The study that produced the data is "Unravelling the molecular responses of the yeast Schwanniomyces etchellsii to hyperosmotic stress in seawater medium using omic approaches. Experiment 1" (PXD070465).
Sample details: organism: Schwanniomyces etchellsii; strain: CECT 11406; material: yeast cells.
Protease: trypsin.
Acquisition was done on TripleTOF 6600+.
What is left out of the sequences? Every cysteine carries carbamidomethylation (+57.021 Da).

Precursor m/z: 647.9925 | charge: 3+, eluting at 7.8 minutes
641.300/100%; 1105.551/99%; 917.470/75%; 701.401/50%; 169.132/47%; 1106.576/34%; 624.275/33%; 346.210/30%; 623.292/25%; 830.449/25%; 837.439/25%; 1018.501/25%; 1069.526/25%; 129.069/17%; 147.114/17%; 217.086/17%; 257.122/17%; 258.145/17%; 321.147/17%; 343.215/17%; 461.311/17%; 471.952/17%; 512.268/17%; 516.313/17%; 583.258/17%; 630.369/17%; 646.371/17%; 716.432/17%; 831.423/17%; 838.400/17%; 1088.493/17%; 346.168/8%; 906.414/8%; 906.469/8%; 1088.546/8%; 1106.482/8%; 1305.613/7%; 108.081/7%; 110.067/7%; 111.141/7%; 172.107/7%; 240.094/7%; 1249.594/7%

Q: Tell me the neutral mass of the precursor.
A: 1940.956 Da, obtained as 3 × (m/z − 1.00728).

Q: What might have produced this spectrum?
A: QQQQQPVSTSEGQAVAQK
Confidence: very strong, 99%

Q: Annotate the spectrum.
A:
y1: 147.114
b2-NH3: 240.094
b2: 257.122
y2-NH3: 258.145
y3: 346.210
y5: 516.313
b5-H2O: 623.292
b5-NH3: 624.275
b5: 641.300
y7: 701.401
y8: 830.449
y9: 917.470
y10: 1018.501
y11: 1105.551

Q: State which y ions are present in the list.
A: y1, y3, y5, y7, y8, y9, y10 and y11.

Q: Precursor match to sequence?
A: The calculated value is m/z 647.9923, and the resulting error is +0.3 ppm.